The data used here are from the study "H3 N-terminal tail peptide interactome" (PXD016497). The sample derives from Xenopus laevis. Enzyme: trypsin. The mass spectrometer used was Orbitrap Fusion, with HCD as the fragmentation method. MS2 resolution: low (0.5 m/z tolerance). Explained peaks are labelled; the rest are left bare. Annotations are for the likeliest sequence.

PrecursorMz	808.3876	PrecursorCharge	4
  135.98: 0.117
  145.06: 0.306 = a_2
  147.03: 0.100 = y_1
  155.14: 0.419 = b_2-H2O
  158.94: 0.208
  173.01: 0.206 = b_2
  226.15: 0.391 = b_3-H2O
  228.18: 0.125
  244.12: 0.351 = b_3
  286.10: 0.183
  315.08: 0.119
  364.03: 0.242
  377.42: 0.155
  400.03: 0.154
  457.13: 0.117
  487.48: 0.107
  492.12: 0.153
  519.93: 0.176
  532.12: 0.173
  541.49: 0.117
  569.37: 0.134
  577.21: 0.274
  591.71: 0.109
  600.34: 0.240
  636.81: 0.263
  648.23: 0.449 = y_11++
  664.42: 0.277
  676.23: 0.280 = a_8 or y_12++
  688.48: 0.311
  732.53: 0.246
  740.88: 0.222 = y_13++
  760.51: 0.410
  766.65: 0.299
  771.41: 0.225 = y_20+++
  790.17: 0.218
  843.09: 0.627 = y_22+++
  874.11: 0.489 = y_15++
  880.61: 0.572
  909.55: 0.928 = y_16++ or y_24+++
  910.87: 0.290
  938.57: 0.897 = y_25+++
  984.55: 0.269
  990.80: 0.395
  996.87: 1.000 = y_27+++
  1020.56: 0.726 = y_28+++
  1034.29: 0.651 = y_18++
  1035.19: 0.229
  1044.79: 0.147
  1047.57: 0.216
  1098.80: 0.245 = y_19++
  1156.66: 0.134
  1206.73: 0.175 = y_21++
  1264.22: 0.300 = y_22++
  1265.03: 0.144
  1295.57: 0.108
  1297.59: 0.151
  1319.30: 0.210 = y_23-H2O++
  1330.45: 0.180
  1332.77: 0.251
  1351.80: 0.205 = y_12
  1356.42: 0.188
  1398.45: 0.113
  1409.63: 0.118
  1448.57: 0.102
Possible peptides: {"ATASSSAQDTDQHLAEHEGPPLTEQRQPTK": "99%"}
Formula: C133H212N42O52; Monoisotopic mass: 3229.5236 Da; Precursor mass error: -0.7 ppm; Intensity explained: 52%; Cleavages seen: 13 of 29; Protein: COP9 signalosome subunit 7B L homeolog isoform X1 (cops7b.L, A0A8J0U824); Location: 231-260; Species: Xenopus laevis; Precursor neutral mass: 3229.521 Da; Stretches of unproven order: A1-T2, S6-Q8, H13-A15, E16-H17, P20-T29